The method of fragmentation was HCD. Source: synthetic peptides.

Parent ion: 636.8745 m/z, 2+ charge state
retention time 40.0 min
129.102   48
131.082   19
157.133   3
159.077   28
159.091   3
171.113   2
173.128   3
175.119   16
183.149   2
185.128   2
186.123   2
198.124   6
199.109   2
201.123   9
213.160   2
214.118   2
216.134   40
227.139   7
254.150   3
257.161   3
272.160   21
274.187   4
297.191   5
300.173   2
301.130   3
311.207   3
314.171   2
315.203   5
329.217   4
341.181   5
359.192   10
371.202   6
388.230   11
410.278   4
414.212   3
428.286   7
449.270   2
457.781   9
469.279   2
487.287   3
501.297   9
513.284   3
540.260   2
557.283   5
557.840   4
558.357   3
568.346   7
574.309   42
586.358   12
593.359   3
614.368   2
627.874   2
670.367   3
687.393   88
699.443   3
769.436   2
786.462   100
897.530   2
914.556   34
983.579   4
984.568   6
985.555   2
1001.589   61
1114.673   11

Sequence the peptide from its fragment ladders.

The precursor at m/z 636.8745 with charge 2+ has a neutral mass of 1271.734 Da.

Here is the y series, read from the C-terminus and starting from water plus a proton (19.018):
y1 175.119: +156.101 = R
y2 274.187: +99.068 = V
y3 388.230: +114.043 = N
y4 574.309: +186.079 = W
y5 687.393: +113.084 = L/I
y6 786.462: +99.069 = V
y7 914.556: +128.094 = K
y8 1001.589: +87.033 = S
y9 1114.673: +113.084 = L/I
Whole peptide (MH+) minus the last y ion: 158.07 = possibly A + S, or G + T

b series from the N-terminal end, starting value H+ (1.007):
b2 159.077: +158.070 = possibly A + S, or G + T
b3 272.160: +113.083 = L/I
b4 359.192: +87.032 = S
b5 487.287: +128.095 = K
b6 586.358: +99.071 = V
b7 699.443: +113.085 = L/I

What the steps support is [gap 158.070]LSKVLWNVR; they leave the rest open. L = Leu or Ile.

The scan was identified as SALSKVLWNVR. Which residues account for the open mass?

The gap of 158.070 is SA, calculated 158.069.
Peptide mass: 1271.735 Da (calculated).

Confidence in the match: 99%
Fragment matches: 131.082 (a2) | 157.133 (int(AL-28)) | 159.077 (b2) | 159.091 (immonium W) | 173.128 (int(LS-28)) | 175.119 (y1) | 185.128 (int(AL)) | 186.123 (int(NV-28)) | 198.124 (int(SK-18)) | 201.123 (int(LS)) | 213.160 (int(VL)) | 214.118 (int(NV)) | 216.134 (int(SK)) | 254.150 (b3-18) | 257.161 (y2-17) | 272.160 (b3) | 274.187 (y2) | 297.191 (int(SKV-18)) | 300.173 (int(LW)) | 301.130 (int(WN)) | 311.207 (int(LSK-18)) | 315.203 (int(SKV)) | 329.217 (int(LSK)) | 341.181 (b4-18) | 359.192 (b4) | 371.202 (y3-17) | 388.230 (y3) | 414.212 (int(LWN)) | 428.286 (int(LSKV)) | 449.270 (y7-17^2) | 457.781 (y7^2) | 469.279 (b5-18) | 487.287 (b5) | 501.297 (y8^2) | 513.284 (int(VLWN)) | 557.283 (y4-17) | 557.840 (y9^2) | 558.357 (a6) | 568.346 (b6-18) | 574.309 (y4) | 586.358 (b6) | 593.359 (y10^2) | 627.874 (prec-18^2) | 670.367 (y5-17) | 687.393 (y5) | 699.443 (b7) | 769.436 (y6-17) | 786.462 (y6) | 897.530 (y7-17) | 914.556 (y7) | 983.579 (y8-18) | 984.568 (y8-17) | 1001.589 (y8) | 1114.673 (y9)